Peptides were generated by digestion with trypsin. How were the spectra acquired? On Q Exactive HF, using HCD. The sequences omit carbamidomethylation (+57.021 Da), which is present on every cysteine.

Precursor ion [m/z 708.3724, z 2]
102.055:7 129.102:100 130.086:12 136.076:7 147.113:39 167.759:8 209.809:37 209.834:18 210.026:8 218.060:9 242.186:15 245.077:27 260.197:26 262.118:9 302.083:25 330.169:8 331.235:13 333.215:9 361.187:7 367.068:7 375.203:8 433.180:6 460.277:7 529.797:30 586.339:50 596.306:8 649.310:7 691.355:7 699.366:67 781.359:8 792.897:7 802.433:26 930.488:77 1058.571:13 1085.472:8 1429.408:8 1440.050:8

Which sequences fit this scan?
{"EDLKQENVEALK": "99%"}

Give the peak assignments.
y1-H2O at 129.102 | y8 at 930.488 | p-H2O^2 at 699.366 | y10^2 at 586.339 | y1 at 147.113 | y9^2 at 529.797 | b2 at 245.077 | y7 at 802.433 | y2 at 260.197 | y2-H2O at 242.186 | y3 at 331.235 | y1-NH3 at 130.086 | a3 at 330.169 | b5-H2O at 596.306 | y4 at 460.277 | a1 at 102.055

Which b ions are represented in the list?
b2.

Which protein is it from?
Formate--tetrahydrofolate ligase (fhs, A0A3S6QUU8, Liquorilactobacillus hordei), residues 340 to 351.

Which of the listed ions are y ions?
y1, y2, y3, y4, y7, y8, y9 and y10.